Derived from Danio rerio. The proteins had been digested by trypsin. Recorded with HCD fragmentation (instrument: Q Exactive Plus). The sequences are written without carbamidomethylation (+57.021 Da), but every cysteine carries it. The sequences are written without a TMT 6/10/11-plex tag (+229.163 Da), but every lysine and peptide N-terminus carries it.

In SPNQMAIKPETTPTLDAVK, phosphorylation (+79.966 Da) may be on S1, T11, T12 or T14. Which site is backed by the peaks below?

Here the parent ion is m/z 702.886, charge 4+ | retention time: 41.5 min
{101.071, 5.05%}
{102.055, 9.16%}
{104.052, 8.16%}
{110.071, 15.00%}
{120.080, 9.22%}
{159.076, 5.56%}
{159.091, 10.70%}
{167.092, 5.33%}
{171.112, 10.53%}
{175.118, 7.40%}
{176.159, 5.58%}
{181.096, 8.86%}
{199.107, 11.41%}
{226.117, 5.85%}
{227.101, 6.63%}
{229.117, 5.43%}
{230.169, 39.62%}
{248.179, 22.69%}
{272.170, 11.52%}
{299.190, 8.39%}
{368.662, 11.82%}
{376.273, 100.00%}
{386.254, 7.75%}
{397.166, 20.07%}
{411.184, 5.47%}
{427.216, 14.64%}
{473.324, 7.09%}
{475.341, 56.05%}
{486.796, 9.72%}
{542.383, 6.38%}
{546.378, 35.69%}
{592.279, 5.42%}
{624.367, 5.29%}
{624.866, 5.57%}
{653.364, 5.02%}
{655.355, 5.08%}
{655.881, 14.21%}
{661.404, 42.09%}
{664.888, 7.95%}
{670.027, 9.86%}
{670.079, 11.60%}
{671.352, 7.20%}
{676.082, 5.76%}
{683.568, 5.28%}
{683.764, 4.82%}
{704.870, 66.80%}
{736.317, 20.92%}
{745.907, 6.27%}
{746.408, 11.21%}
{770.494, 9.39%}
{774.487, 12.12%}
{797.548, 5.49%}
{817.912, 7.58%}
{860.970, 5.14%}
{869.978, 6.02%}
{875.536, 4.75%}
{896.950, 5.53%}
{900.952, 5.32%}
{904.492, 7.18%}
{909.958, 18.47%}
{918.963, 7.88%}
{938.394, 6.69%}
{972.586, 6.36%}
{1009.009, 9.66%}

The observation of b1 at 397.166, b8++ at 704.870 and b4 at 736.317 is consistent with S1 and inconsistent with T11. The fragment evidence, b1 at 397.166, b8++ at 704.870 and b4 at 736.317, agrees with S1 but not with T12. Take b1 at 397.166, b8++ at 704.870 and b4 at 736.317: this evidence fits S1 and not T14. It is on S1, making the peptide S[+79.9663]PNQMAIKPETTPTLDAVK.

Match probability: 0.99
Peak annotations:
ion	m/z
y1	376.273
y2	475.341
y3	546.378
y4	661.404
y5	774.487
y6	875.536
y7	972.586
y7++	486.796
b1	397.166
b4	736.317
b6	938.394
b8++	704.870
b10++	817.912
b12++	918.963
b8-H3PO4++	655.881
b12-H3PO4++	869.978
b12-H2O++	909.958
b14-H2O++	1009.009
int. AV	171.112
int. TP-H2O	181.096
int. TP	199.107
int. PE	227.101
int. LD	229.117
int. PTLD	427.216
int. AIK	542.383
imm. Q	101.071
imm. E	102.055
imm. M	104.052
tag ion	230.169